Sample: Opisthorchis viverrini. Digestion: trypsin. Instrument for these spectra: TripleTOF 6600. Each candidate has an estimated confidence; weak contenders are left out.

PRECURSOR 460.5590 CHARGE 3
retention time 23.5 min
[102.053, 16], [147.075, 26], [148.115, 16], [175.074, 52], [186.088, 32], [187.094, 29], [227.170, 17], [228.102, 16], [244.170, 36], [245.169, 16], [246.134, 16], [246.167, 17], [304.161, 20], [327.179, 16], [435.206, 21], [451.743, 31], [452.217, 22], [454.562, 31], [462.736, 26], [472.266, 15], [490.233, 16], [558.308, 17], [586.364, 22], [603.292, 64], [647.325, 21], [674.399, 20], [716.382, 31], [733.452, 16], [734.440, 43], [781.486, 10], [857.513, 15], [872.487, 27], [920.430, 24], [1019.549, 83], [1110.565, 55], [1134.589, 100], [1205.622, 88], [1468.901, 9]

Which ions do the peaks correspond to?
147.075 -> a2; 175.074 -> b2; 228.102 -> b3-H2O; 454.562 -> p-H2O^3; 603.292 -> y5; 716.382 -> y6; 872.487 -> y8; 1019.549 -> y9; 1134.589 -> y10; 1205.622 -> y11

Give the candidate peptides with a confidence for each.
SSADFGVLHYAGR
Match confidence: 0.99
Could also be: n/a

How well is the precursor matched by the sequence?
Calc. m/z 460.5616, error -5.6 ppm.

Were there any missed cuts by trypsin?
Missed cleavages: none.

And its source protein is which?
Myosin head (T265_07991, A0A074ZLR6), residues 784 to 796 (not unique: other genes encoding it, 1).

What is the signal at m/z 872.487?
m/z: 872.487 | Ion: y8 | Description: the last 8 residues (GVLHYAGR), charge 1+